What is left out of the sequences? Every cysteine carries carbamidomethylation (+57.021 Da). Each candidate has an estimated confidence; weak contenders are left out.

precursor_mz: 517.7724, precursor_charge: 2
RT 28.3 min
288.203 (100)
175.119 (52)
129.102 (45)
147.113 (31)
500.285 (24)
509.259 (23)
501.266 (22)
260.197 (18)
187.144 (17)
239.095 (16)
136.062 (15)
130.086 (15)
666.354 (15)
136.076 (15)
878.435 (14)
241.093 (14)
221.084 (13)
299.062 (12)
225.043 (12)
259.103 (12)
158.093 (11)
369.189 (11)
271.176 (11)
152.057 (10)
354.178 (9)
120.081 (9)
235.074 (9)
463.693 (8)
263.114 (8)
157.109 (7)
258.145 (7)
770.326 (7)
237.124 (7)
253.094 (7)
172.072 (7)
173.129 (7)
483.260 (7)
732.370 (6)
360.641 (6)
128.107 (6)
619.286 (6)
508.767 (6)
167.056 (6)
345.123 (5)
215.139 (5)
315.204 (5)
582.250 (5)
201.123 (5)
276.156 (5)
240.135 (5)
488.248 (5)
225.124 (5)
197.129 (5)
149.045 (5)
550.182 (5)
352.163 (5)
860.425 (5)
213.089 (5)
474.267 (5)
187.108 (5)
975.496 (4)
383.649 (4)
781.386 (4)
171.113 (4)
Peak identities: y1 175.119 | y5 666.354 | y6 781.386 | y7 878.435 | b3 369.189 | b5 619.286 | b6 732.370 | b7 860.425 | y1-H2O 157.109 | y1-NH3 158.093 | b3-NH3 352.163 | prec-H2O^2 508.767 | prec-NH3^2 509.259 | Y immonium 136.076
Assignment: RPDSYLQR - firm
PTMs: none
Calculated mass: 1033.5305 Da
Error: -0.2 ppm
Bonds covered: 6 of 7
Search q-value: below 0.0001
From protein: Protein spinster homolog 3 (SPNS3, Q6ZMD2)
Position in protein: 435-442
Species: Homo sapiens
Residues the ladder does not order: S4-Y5

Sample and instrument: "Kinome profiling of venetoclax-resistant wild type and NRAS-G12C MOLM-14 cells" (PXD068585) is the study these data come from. Organism(s): Homo sapiens. Sample details: strain: MOLM-14; material: cells; genotype: NRAS G12C; extract: multiplexed kinase inhibitor bead enrichment. Digestion of the proteins employed trypsin. The mass spectrometer used was Q Exactive HF, with HCD as the fragmentation method.